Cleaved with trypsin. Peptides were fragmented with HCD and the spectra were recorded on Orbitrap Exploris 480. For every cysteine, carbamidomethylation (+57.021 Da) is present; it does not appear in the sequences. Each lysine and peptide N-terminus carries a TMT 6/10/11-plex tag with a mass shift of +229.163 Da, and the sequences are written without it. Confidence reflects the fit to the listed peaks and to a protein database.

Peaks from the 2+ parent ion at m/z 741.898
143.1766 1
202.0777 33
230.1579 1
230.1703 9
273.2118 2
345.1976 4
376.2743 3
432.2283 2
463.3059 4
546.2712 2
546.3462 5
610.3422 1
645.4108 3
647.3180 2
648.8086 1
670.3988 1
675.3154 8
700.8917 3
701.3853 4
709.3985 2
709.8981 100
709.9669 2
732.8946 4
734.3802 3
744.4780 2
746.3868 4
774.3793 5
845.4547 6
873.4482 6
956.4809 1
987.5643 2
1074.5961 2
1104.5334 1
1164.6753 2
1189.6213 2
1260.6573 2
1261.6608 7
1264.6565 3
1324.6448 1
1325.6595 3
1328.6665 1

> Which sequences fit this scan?
DSNEVVM[Oxidation]SK (99%)

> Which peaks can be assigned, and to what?
y1 376.2743; y2 463.3059; y3 610.3422; b1 345.1976; b2 432.2283; b3 546.2712; b4 675.3154; b5 774.3793; b6 873.4482; y3-CH4SO 546.3462; y4-CH4SO 645.4108; y5-CH4SO 744.4780; y7-CH4SO 987.5643; y8-CH4SO 1074.5961; b7-CH4SO 956.4809; a4 647.3180; a5 746.3868; a6 845.4547; precursor-CH4SO++ 709.8981; precursor-H2O++ 732.8946; whole tag 230.1703

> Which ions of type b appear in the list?
b1, b2, b3, b4, b5 and b6.

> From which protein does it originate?
Nicotinate phosphoribosyltransferase (pncB, A0A1Z3W7D1, Chryseobacterium indologenes), residues 141 to 149.

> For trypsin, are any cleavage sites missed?
No missed cleavages.

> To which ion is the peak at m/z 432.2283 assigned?
The signal at m/z 432.2283 corresponds to b2, namely the first 2 residues (DS), charge 1+.